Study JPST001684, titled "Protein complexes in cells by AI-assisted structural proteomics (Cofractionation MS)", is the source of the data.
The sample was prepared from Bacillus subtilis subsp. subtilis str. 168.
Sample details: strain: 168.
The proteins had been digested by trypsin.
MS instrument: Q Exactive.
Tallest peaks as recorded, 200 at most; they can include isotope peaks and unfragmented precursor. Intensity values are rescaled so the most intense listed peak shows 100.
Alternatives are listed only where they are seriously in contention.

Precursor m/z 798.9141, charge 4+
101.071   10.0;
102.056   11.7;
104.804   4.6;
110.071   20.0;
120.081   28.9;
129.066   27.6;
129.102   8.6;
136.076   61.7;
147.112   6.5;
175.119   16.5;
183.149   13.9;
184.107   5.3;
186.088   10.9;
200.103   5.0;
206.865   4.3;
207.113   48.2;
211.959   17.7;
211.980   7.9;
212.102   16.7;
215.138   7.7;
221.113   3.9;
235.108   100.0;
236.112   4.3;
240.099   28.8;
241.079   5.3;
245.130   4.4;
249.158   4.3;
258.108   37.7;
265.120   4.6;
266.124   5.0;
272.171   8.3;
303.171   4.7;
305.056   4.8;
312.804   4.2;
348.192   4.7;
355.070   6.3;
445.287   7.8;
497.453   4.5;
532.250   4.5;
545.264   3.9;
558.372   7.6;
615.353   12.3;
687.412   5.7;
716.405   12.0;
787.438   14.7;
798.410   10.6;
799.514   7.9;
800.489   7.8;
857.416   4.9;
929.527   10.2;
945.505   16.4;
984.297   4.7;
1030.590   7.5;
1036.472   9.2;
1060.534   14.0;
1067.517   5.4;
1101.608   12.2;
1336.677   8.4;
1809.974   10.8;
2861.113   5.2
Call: YALPNSEVMIHQPLGGAQGQATEIEIAAKR [fairly high, 90%]
Mods: none; Calculated monoisotopic mass: 3191.6397 Da; Precursor error: -3.9 ppm; Explained intensity: 52%; Protein's organism: Bacillus subtilis; Neutral mass: 3191.627 Da; Order taken from the database: Y1-A2, P4-Q12, P13-G19, Q20-A21, T22-I24, A27-K29
Ion assignments: y1 at 175.119; y4 at 445.287; y5 at 558.372; y6 at 687.412; y9 at 1030.590; y11^2+ at 615.353; y18 at 1809.974; b2 at 235.108; b3 at 348.192; a2 at 207.113; internal GA at 129.066; internal PN-28 at 184.107; internal QG at 186.088; internal AQ at 200.103; internal PN at 212.102; internal MI at 245.130; internal HQ at 266.124; immonium Q at 101.071; immonium E at 102.056; immonium H at 110.071; immonium Y at 136.076; b2 M+1 at 236.112